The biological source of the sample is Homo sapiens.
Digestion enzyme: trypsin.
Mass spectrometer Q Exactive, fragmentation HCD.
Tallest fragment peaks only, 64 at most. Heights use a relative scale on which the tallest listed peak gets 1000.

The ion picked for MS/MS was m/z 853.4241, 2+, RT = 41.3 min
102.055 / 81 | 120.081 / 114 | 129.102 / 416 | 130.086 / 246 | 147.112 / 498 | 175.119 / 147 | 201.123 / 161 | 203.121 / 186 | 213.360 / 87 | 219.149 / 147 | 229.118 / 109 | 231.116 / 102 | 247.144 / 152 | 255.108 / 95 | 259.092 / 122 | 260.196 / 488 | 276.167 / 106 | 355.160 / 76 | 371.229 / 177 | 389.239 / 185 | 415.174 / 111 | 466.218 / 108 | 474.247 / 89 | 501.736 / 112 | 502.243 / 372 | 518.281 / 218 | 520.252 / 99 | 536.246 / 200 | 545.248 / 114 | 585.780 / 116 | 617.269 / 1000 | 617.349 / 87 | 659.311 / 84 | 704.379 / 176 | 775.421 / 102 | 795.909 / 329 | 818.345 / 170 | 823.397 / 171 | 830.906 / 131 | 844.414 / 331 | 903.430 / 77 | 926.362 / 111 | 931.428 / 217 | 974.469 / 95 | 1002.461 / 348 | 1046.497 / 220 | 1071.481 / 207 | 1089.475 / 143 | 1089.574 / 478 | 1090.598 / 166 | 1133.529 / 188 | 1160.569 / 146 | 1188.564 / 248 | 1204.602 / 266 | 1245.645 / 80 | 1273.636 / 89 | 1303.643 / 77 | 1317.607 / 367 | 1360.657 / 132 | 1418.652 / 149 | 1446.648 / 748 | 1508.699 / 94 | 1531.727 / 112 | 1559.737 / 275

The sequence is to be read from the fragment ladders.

Neutral mass 1704.834 Da (precursor m/z 853.4241, 2+).

The y ions, taken from the C-terminus, build up from water plus a proton (19.018):
y1 147.112: +128.094 = K
y2 260.196: +113.084 = L/I
y3 389.239: +129.043 = E
y4 518.281: +129.042 = E
y5 617.349: +99.068 = V
y6 704.379: +87.030 = S
y7 775.421: +71.042 = A
y 1089.574: +314.153 = a mass that would fit Q + W
y 1204.602: +115.028 = tentatively D
Whole peptide (MH+) minus the last y ion: 501.24 = an open gap

b fragments, read from the N-terminus, starting with one proton (1.007):
b 502.243: +501.236 = an open gap
b 617.269: +115.026 = tentatively D
b 818.345: +201.076 = a mass that would fit N + S
b 931.428: +113.083 = L/I
b 1002.461: +71.033 = A
b 1188.564: +186.103 = a mass that would fit S + V
b 1317.607: +129.043 = E
b 1446.648: +129.041 = E
b 1559.737: +113.089 = L/I
The whole peptide (MH+ - H2O) lies 128.09 above the last b ion, matching K

These steps get as far as (501.236 Da)(115.026 Da)(201.076 Da)LASVEELK, leaving the gaps open. Read L as L or I.

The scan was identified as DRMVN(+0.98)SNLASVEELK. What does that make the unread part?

501.236 Da is DRMV, whose residues add up to 501.237.
115.026 Da is N(+0.98), whose residues add up to 115.027.
201.076 Da is SN, whose residues add up to 201.075.
Total: 1704.835 Da calculated, 1704.834 Da from the precursor.

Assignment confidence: near certain
Ions assigned:
147.112 → y1
260.196 → y2
389.239 → y3
518.281 → y4
617.349 → y5
704.379 → y6
775.421 → y7
1089.574 → y10
1204.602 → y11
795.909 → y14(2+)
502.243 → b4
617.269 → b5
818.345 → b7
931.428 → b8
466.218 → b8(2+)
1002.461 → b9
501.736 → b9(2+)
545.248 → b10(2+)
1188.564 → b11
1317.607 → b12
659.311 → b12(2+)
1446.648 → b13
1559.737 → b14
129.102 → y1-H2O
130.086 → y1-NH3
371.229 → y3-H2O
255.108 → b2-NH3
1071.481 → b10-H2O
536.246 → b10-H2O(2+)
585.780 → b11-H2O(2+)
474.247 → a4
903.430 → a8
974.469 → a9
1160.569 → a11
1418.652 → a13
844.414 → p-H2O(2+)
201.123 → int. VE-CO
203.121 → int. MV-CO
229.118 → int. VE
231.116 → int. MV
259.092 → int. EE
102.055 → immonium E